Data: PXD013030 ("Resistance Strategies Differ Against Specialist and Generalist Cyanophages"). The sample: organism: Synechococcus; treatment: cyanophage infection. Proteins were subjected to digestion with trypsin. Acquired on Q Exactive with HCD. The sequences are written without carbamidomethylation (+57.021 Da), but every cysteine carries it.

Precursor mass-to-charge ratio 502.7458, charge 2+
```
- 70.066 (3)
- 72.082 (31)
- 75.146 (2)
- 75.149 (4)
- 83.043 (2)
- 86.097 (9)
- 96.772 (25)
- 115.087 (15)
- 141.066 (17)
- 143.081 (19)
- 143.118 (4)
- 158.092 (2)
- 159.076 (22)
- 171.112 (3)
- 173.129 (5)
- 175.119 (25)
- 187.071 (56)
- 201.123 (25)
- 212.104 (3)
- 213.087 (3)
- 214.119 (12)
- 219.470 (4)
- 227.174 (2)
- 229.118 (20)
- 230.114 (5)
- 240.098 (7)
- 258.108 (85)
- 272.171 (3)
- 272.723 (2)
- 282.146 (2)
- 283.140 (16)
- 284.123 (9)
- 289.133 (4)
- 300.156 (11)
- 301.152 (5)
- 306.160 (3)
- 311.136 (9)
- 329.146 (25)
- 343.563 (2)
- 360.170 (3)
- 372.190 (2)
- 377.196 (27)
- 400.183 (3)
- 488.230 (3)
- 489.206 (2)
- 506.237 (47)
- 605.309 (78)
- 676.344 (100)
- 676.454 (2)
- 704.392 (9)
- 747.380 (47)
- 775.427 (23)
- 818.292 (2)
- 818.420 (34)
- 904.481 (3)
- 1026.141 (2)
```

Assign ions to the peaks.
* 175.12 = y_1 +R
* 306.16 = y_2 +M
* 377.20 = y_3 +A
* 506.24 = y_4 +E
* 605.31 = y_5 +V
* 676.34 = y_6 +A
* 747.38 = y_7 +A
* 818.42 = y_8 +A
* 187.07 = b_2 +AD
* 258.11 = b_3 +A
* 329.15 = b_4 +A
* 400.18 = b_5 +A
* 158.09 = y_1-17
* 289.13 = y_2-17
* 360.17 = y_3-17
* 488.23 = y_4-18
* 240.10 = b_3-18
* 311.14 = b_4-18
* 159.08 = a_2
* 230.11 = a_3
* 301.15 = a_4
* 372.19 = a_5
* 115.09 = int. AA-28
* 143.08 = int. AA
* 143.12 = int. AV-28
* 171.11 = int. AV
* 201.12 = int. VE-28
* 214.12 = int. AAA
* 229.12 = int. VE
* 282.15 = int. AVE-18
* 300.16 = int. AVE
* 72.08 = imm V

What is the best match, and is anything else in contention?
ADAAAVEAMR
Match probability: 99%

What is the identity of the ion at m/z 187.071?
Assignment for m/z 187.071: b_2, i.e. the first 2 residues (AD), charge 1+.